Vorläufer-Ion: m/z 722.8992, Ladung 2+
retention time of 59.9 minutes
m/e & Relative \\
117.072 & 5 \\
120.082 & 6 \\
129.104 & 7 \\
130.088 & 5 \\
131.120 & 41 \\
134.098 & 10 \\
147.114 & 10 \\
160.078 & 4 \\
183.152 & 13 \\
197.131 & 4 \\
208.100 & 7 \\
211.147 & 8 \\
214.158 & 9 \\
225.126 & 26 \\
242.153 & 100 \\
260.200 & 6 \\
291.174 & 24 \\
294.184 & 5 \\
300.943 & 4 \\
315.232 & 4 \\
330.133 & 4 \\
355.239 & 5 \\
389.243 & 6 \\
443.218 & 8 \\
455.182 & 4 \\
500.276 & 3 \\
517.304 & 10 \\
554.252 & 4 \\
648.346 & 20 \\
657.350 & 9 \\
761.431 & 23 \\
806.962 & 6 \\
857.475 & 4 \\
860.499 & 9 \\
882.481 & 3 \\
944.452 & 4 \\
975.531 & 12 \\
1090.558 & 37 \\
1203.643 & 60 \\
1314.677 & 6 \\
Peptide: LQIDDVLMQELK
Reliability: confident, 99%
PTMs: none | Formula: C63H109N15O21S | Monoisotopic mass: 1443.7643 Da | Explained intensity: 70% | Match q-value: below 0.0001 | Residues the ladder does not order: L1-Q2
Fragment ions: 129.104 [y1-H2O], 130.088 [y1-NH3], 147.114 [y1], 214.158 [a2], 225.126 [b2-NH3], 242.153 [b2], 260.200 [y2], 330.133 [internal-DDV], 355.239 [b3], 389.243 [y3], 443.218 [internal-IDDV], 500.276 [y4-NH3], 517.304 [y4], 648.346 [y5], 657.350 [y11-H2O^2], 761.431 [y6], 860.499 [y7], 975.531 [y8], 1090.558 [y9], 1203.643 [y10], 1314.677 [y11-NH3]

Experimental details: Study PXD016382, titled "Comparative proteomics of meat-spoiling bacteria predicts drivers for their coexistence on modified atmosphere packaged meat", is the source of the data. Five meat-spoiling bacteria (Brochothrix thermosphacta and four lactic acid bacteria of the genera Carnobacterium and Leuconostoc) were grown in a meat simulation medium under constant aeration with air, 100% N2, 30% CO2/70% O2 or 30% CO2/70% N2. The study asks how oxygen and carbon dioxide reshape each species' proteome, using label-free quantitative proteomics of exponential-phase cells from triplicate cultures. Cells lysed in 8 M urea by bead beating, reduced (DTT), alkylated (chloroacetamide), trypsin digested, desalted; nanoLC C18 50 min gradient on Q Exactive HF-X, DDA, HCD, positive mode, label-free quantification. Protein digestion was performed with trypsin. The peptide ions were fragmented by HCD; the mass spectrometer was Q Exactive HF-X.